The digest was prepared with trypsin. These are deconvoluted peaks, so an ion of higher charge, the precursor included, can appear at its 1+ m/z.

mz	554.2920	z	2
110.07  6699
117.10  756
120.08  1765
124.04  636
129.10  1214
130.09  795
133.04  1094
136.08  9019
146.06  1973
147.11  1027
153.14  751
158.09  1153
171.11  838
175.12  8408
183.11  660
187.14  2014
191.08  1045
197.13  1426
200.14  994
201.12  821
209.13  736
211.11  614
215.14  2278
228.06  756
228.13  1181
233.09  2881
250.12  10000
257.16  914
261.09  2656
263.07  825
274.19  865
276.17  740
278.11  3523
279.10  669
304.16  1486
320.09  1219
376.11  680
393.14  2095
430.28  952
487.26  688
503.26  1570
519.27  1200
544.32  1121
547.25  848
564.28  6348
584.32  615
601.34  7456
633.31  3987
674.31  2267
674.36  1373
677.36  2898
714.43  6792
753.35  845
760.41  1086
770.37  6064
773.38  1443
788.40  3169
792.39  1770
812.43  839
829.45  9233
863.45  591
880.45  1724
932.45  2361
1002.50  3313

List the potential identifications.
(-17.03)-QLIHNC(+57.02)IAR
Conf.: 98%

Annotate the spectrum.
175.12 -> y1 | 110.07 -> Imm-H | 770.37 -> y6 | 633.31 -> y5 | 197.13 -> a2 | 519.27 -> y4 | 158.09 -> y1-NH3 | 133.04 -> Imm-C(cam) | 753.35 -> y6-NH3

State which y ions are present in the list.
y1, y4, y5 and y6.

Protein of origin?
Steroid receptor RNA activator 1 (LOC118262288, A0A9R0EFC4, Spodoptera frugiperda), residues 182 to 190; number of other genes with the same peptide: 1.